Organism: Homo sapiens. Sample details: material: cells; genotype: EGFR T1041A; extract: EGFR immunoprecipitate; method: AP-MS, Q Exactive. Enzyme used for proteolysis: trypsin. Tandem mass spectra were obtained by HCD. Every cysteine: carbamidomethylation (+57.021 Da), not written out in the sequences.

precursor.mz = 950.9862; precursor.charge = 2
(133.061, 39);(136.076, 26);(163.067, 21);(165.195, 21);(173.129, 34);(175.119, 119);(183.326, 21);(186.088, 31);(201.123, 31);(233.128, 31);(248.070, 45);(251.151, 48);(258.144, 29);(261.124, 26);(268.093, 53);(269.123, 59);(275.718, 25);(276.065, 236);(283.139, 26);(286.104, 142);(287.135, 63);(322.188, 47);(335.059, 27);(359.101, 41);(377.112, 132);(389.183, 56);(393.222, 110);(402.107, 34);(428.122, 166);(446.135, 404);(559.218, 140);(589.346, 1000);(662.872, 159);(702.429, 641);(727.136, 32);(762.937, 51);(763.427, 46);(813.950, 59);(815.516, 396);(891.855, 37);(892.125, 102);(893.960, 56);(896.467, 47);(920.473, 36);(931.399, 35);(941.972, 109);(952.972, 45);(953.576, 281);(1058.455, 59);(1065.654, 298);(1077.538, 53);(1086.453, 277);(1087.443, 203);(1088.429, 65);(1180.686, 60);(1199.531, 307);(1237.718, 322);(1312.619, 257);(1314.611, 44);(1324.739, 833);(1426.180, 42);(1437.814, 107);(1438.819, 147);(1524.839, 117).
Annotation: 175.119 is y1 +R; 322.188 is y2 +F; 393.222 is y3 +A; 589.346 is y5 +PV; 702.429 is y6 +L; 815.516 is y7 +I; 1065.654 is y9 +LH; 1180.686 is y10 +D; 1237.718 is y11 +G; 1324.739 is y12 +S; 662.872 is y12^2; 1437.814 is y13 +I; 1524.839 is y14 +S; 762.937 is y14^2; 276.065 is b2 +N[Deamidated]C; 377.112 is b3 +T; 1086.453 is b10; 1199.531 is b11 +I; 1312.619 is b12 +L; 359.101 is b3-H2O; 446.135 is b4-H2O; 559.218 is b5-H2O; 248.070 is a2; 1058.455 is a10; 941.972 is precursor-H2O^2; 173.129 is internal SI-CO; 201.123 is internal SI; 251.151 is internal LH; 258.144 is internal ISG; 1438.819 is y13 13C
Interpretation: N[Deamidated]CTSISGDLHILPVAFR (firm, 99%)
Calculated mass: 1899.9513 Da
Precursor mass error: +3.5 ppm
From protein: Epidermal growth factor receptor (EGFR, P00533)
Protein's organism: Homo sapiens
Order not fixed by the main ion series: N1-C2, L9-H10, P13-V14